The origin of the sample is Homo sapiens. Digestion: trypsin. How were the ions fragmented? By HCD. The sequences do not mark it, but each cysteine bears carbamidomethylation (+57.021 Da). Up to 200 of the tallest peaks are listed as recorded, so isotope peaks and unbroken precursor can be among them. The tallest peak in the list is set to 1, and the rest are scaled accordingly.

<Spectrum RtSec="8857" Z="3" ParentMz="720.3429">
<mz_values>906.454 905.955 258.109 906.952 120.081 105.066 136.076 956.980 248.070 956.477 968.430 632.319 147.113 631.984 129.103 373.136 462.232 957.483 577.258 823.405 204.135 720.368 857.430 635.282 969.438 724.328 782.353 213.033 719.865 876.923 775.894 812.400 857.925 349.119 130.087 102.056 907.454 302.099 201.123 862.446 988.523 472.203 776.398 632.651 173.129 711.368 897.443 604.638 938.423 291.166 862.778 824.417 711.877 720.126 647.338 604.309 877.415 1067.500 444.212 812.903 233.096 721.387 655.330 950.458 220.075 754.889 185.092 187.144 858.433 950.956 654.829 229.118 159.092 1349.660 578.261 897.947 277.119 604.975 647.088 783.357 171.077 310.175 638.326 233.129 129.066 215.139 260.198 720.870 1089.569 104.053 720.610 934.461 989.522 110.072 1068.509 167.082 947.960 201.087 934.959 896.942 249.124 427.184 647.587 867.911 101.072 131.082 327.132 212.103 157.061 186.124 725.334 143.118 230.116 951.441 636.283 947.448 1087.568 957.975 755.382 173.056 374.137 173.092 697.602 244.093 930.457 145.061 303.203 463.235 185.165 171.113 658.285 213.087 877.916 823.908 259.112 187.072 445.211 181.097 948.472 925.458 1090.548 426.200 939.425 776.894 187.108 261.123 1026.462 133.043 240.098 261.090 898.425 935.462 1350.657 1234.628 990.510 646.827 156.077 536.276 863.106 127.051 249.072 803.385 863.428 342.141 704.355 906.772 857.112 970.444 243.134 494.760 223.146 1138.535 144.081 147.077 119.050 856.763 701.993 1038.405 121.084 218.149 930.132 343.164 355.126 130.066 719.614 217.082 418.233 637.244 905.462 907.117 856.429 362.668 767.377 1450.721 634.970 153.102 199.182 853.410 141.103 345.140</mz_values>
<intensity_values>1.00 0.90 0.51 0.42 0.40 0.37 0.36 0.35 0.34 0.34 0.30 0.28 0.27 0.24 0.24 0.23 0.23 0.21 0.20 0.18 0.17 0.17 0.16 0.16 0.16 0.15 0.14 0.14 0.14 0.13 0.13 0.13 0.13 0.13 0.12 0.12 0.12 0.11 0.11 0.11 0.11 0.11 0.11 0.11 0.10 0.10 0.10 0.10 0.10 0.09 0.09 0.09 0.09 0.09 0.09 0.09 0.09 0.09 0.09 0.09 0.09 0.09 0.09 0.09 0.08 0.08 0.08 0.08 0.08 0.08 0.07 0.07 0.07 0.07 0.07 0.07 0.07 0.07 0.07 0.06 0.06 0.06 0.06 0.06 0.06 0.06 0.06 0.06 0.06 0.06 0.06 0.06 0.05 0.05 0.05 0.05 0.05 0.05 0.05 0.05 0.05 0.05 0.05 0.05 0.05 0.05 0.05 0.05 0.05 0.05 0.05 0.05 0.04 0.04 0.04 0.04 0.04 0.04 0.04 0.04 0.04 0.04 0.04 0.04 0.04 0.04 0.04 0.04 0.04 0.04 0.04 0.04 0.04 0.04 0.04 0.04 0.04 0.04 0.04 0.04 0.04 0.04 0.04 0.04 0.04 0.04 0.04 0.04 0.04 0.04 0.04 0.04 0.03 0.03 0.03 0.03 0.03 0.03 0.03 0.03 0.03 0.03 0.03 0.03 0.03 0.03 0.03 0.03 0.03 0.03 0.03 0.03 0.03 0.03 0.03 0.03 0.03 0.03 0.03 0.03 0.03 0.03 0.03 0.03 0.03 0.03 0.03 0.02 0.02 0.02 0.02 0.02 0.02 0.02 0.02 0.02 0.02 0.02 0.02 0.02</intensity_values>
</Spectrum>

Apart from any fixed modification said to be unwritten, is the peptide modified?
The answer is no.

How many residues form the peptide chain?
Residue count: 19.

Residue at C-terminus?
K (lysine).

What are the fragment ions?
906.45 (y16^2+ M+1); 905.96 (y16^2+); 906.95 (y16^2+ M+2); 120.08 (Imm-F); 136.08 (Imm-Y); 956.98 (y17^2+ M+1); 248.07 (b2); 956.48 (y17^2+); 147.11 (y1); 129.10 (y1-H2O); 462.23 (y5); 957.48 (y17^2+ M+2); 577.26 (y6); 204.14 (y2); 857.43 (y15^2+); 724.33 (y7); 775.89 (y14^2+); 857.93 (y15^2+ M+1); 349.12 (b3); 130.09 (y1-NH3); 102.06 (Imm-E); 907.45 (y16^2+ M+3); 201.12 (int(ID-CO)); 776.40 (y14^2+ M+1); 711.37 (y13^2+); 897.44 (y16-NH3^2+); 604.64 (y16^3+ M+1); 938.42 (y9); 291.17 (y3); 604.31 (y16^3+); 655.33 (y12^2+ M+1); 220.08 (a2); 187.14 (int(TI-CO)); 858.43 (y15^2+ M+2); 654.83 (y12^2+); 229.12 (int(ID)); 578.26 (y6 M+1); 897.95 (y16-NH3^2+ M+1); 604.98 (y16^3+ M+2); 233.13 (int(PY-CO)); 215.14 (int(TI)); 896.94 (y16-H2O^2+); 186.12 (y2-H2O); 725.33 (y7 M+1); 173.06 (int(DG)); 145.06 (int(SG)); 463.24 (y5 M+1); 939.43 (y9 M+1); 776.89 (y14^2+ M+2); 187.11 (y2-NH3); 261.12 (int(PY)); 133.04 (Imm-C(cam)); 127.05 (int(SG-H2O)); 249.07 (b2 M+1); 243.13 (int(EL)); 121.08 (Imm-F M+1); 362.67 (y7^2+); 767.38 (y14-NH3^2+)

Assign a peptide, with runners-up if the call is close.
1. SCTPYELRTIDVFDGNSGK - confident, 99%